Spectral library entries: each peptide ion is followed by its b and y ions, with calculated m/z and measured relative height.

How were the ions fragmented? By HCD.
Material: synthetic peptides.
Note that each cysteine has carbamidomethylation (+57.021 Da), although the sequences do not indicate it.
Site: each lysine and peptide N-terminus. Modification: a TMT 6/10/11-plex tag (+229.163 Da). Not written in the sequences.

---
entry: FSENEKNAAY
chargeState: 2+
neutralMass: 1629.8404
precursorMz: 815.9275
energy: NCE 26
x: [725.391,689.872,654.353,1254.616,795.456,377.239,836.399,1038.542,593.313,597.332,464.271,924.499,707.356,1193.657,1167.584]
RelativeIntensity: [100.00,50.00,23.00,23.00,18.01,13.00,13.00,13.00,11.00,11.00,5.00,5.00,4.00,4.00,3.00]
ion: ["b9(2+)","b8(2+)","b7(2+)","y9","y5","b1","b5","y7","b3","b6(2+)","b2","y6","b4","b6","y8"]

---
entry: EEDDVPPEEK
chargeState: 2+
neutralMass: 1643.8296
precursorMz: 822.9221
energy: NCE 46
x: [718.309,603.282,828.466,731.414,359.213,376.276,505.318,488.255,817.378,634.361,914.430,927.535]
RelativeIntensity: [100.00,27.00,26.00,25.00,18.99,18.01,14.00,9.00,7.00,6.00,2.00,1.00]
ion: ["b4","b3","y5","y4","b1","y1","y2","b2","b5","y3","b6","y6"]

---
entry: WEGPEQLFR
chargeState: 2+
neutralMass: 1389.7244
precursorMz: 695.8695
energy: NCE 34
x: [846.447,175.119,602.314,956.468,828.409,545.292,416.250,975.489,563.330,1069.552,789.425,322.187,435.271,699.366,692.373]
RelativeIntensity: [100.00,91.02,77.00,64.99,64.01,62.99,47.00,42.99,39.99,18.01,17.00,16.00,11.00,4.00,2.00]
ion: ["y7","y1","b3","b6","b5","b2","b1","y8","y4","b7","y6","y2","y3","b4","y5"]

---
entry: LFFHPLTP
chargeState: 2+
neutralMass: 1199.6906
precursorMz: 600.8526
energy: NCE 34
x: [387.729,774.450,637.391,492.797,436.255,543.321,217.118,343.254,490.323,116.071,427.255,330.202]
RelativeIntensity: [100.00,93.99,64.01,39.99,32.01,23.00,20.00,13.00,13.00,9.00,9.00,4.00]
ion: ["b4(2+)","b4","b3","b6(2+)","b5(2+)","b7(2+)","y2","b1","b2","y1","y4","y3"]

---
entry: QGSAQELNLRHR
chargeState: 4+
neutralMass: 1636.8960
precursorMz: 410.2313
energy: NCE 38
x: [175.119,415.250,502.282,469.270,358.229,533.299,404.749,312.178,573.319,568.818,348.207,291.185,313.182,695.406]
RelativeIntensity: [100.00,77.00,75.00,66.99,56.98,50.00,45.00,28.00,20.00,18.99,16.00,4.00,4.00,4.00]
ion: ["y1","b2","b3","y7(2+)","b1","y8(2+)","y6(2+)","y2","b4","y9(2+)","y5(2+)","y4(2+)","y7(3+)","y5"]

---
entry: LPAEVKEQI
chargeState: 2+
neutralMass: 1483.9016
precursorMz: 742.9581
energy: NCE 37
x: [343.254,1142.662,746.461,613.381,640.387,845.529,548.860,677.411,739.455,974.572,1045.609,571.835,440.307,511.344]
RelativeIntensity: [100.00,60.60,14.14,11.11,11.11,9.09,7.07,7.07,5.05,5.05,5.05,4.04,3.03,3.03]
ion: ["b1","y8","y4","b7(2+)","b4","y5","b6(2+)","b8(2+)","b5","y6","y7","y8(2+)","b2","b3"]

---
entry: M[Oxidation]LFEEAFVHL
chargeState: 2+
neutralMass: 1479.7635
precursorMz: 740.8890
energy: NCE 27
x: [269.161,675.342,1212.617,1113.549,966.480,368.229,895.443,586.335,515.298,766.401,377.206,715.377,490.290,637.358,1104.572]
RelativeIntensity: [100.00,66.02,52.98,26.00,17.00,14.00,7.00,5.00,4.00,4.00,3.00,3.00,2.00,2.00,2.00]
ion: ["y2","b9(2+)","b8","b7","b6","y3","b5","y5","y4","b4","b1","y6","b2","b3","y9"]

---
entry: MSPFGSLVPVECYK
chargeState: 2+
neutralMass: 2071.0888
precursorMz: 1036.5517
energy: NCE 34
x: [1024.533,448.243,1048.570,361.211,949.501,376.276,699.370,836.417,828.412,539.339,1123.602,692.364,749.385,1624.861,1236.686,1380.740,927.481,1244.691,812.934,1323.718,1373.734,1711.893,545.295,562.305,1527.808]
RelativeIntensity: [100.00,60.99,50.00,40.99,34.01,29.00,23.00,18.01,14.00,13.00,11.00,10.00,8.00,5.00,4.00,4.00,3.00,3.00,2.00,2.00,2.00,2.00,1.00,1.00,1.00]
ion: ["y6","b2","b8","b1","b7","y1","y3","b6","y4","y2","y7","b4","b5","y12","y8","y10","y5","b10","y12(2+)","y9","b11","y13","b3","y7(2+)","y11"]

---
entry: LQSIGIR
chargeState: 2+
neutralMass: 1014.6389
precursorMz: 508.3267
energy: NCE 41
x: [175.119,558.345,728.450,471.313,343.254,673.399,671.429,545.341,345.224,458.309,288.203]
RelativeIntensity: [100.00,93.99,87.99,48.00,34.01,31.01,26.00,17.00,12.00,10.00,5.00]
ion: ["y1","b3","b5","b2","b1","y6","b4","y5","y3","y4","y2"]

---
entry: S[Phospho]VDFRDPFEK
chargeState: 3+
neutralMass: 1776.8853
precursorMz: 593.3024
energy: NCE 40
x: [584.322,749.440,376.276,505.318,611.264,652.387,515.234,397.169,864.466,375.223,457.720,641.835,510.787,691.369,758.332]
RelativeIntensity: [100.00,45.00,34.01,22.00,15.00,12.00,8.00,7.00,6.00,5.00,5.00,3.00,2.00,2.00,2.00]
ion: ["y7(2+)","y4","y1","y2","b3","y3","b6(2+)","b1","y5","y4(2+)","b5(2+)","y8(2+)","y6(2+)","y9(2+)","b4"]

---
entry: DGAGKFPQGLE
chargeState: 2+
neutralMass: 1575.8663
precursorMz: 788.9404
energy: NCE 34
x: [517.805,658.872,345.197,630.361,715.414,444.271,543.277,473.256,887.535,1034.604,1232.684,402.219,566.332,530.277,1104.625,148.060,690.346,261.145,446.225,1047.604,1175.662]
RelativeIntensity: [100.00,89.01,85.01,83.98,52.00,46.00,38.99,22.00,21.00,16.00,16.00,15.00,14.00,12.00,10.00,7.00,7.00,5.00,3.00,3.00,2.00]
ion: ["b6(2+)","b9(2+)","b1","b8(2+)","b10(2+)","b5(2+)","y5","b3","b5","b6","y10","b2","b7(2+)","b4","y8","y1","y6","y2","y4","y7","y9"]